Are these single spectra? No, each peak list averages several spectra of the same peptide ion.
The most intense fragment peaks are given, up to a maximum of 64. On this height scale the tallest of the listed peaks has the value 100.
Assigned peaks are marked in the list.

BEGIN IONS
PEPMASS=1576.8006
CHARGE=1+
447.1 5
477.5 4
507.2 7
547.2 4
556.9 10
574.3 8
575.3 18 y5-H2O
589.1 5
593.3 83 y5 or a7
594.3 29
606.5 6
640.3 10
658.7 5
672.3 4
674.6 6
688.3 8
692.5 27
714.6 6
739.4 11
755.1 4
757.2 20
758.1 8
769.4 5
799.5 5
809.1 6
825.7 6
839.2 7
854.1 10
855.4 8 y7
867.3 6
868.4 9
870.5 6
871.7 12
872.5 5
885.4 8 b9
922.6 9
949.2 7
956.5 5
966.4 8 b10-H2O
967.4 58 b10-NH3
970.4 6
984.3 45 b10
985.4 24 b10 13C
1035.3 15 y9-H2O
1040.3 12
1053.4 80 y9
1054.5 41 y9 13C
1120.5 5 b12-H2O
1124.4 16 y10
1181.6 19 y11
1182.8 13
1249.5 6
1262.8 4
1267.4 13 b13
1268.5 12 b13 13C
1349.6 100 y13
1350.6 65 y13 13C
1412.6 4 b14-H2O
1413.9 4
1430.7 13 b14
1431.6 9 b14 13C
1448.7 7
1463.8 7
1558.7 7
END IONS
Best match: INPAGAPTYVPGEYK
ID confidence: confident, 99%
PTMs: none
Explained intensity: 65%
Cleavages seen: 9 of 14
Source protein: Trigger factor (tig, P0A850)

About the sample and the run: The biological material was derived from Escherichia coli. The fragmentation method was CID. The fragment scans are low resolution (about ±0.5 m/z).